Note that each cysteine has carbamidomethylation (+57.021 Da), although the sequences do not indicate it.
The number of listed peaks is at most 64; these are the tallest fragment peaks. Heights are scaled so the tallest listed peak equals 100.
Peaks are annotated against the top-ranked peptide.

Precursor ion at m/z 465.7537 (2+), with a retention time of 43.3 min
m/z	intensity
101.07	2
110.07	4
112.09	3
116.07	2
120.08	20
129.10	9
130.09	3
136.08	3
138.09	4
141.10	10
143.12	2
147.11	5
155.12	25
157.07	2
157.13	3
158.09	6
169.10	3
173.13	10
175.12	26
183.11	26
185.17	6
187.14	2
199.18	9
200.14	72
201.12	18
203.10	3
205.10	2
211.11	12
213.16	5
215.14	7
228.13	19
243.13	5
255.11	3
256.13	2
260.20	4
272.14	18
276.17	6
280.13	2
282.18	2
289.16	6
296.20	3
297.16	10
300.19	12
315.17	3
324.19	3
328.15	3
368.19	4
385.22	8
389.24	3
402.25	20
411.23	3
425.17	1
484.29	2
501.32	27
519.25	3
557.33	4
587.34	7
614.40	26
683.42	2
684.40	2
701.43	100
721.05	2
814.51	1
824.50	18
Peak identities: y1 (147.11), y3 (389.24), y5 (557.33), b2 (243.13), y1-H2O (129.10), y1-NH3 (130.09), a2 (215.14)
Candidate: IEMPALEK, 85%
Calculated monoisotopic mass: 929.4892 Da
Error: +3.9 ppm
Bond coverage: 4 of 7
Likely co-fragmented peptide: NLSLVINR [z=2] - y1 (175.12), b2 (228.13), y2 (289.16), b3 (315.17), y3 (402.25), y4 (501.32), y5 (614.40), y6 (701.43), y7 (814.51)

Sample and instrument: Recorded for this sample: material: cell pellet. Digest: trypsin. The experiment used Q Exactive as its mass spectrometer.